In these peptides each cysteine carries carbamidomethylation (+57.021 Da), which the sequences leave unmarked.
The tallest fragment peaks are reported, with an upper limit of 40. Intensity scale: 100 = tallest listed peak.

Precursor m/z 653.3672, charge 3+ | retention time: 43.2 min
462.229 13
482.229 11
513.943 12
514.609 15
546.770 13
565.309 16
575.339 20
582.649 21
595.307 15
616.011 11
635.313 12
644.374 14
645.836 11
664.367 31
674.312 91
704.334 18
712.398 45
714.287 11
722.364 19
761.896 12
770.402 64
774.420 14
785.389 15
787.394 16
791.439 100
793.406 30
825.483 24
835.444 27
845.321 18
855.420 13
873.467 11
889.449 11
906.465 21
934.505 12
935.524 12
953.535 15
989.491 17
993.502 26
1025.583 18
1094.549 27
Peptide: IVGSHAVNGVAQIHSDLLK, 70% or IVGSHAVNGVAQLHSDLLK, 30%
I/L variants: identical fragment masses.
Precursor neutral mass: 1957.080 Da
Matched peaks, taking the likeliest candidate: 565.309 [b6+], 575.339 [y5+], 582.649 [y17+++], 712.398 [y6+], 793.406 [b16++], 825.483 [y7+], 835.444 [b9+], 873.467 [y17++], 934.505 [b10+], 935.524 [y8-H2O+], 953.535 [y8+]

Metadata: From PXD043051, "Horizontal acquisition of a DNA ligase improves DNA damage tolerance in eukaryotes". Source organism: Adineta vaga. The sample: material: whole animal soluble protein extract. The proteins were cleaved with trypsin. The spectra were recorded on timsTOF Pro.